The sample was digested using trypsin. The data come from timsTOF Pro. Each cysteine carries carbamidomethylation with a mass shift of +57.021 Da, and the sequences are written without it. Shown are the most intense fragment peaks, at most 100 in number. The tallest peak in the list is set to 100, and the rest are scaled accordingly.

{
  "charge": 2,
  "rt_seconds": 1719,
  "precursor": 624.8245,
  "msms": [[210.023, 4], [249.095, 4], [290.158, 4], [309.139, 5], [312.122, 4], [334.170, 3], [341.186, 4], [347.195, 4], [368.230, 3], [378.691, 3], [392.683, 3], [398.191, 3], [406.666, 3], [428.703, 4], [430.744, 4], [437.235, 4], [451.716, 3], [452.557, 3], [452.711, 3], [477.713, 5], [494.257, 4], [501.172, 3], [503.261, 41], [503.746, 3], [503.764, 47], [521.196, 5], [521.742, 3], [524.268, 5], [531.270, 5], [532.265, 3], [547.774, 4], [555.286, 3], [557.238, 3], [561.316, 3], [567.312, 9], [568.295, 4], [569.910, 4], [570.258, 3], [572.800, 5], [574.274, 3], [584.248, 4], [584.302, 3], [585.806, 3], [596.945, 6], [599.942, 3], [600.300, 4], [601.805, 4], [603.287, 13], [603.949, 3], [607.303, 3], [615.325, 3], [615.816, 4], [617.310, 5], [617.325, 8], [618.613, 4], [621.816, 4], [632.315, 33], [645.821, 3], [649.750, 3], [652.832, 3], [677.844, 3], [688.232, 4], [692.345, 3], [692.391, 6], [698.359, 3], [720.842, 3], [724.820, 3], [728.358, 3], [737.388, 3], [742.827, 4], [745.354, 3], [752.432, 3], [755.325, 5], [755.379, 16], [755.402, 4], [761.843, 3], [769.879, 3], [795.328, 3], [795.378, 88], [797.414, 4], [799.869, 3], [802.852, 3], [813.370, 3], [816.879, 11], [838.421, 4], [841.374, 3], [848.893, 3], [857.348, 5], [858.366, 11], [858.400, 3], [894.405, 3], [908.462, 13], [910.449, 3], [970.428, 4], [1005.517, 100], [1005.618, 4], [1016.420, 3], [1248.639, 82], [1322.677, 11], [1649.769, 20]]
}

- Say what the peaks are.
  [(531.270, "y4"), (632.315, "y5"), (795.378, "y6"), (398.191, "y6²⁺"), (908.462, "y7"), (1005.517, "y8"), (503.261, "y8²⁺"), (567.312, "y9²⁺"), (617.325, "b5"), (494.257, "y8-H2O²⁺"), (437.235, "b4-NH3"), (600.300, "b5-NH3"), (615.816, "precursor-H2O²⁺"), (1248.639, "precursor"), (503.764, "y8²⁺+i")]

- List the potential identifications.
  DKPLYTCVPR, firm, 99%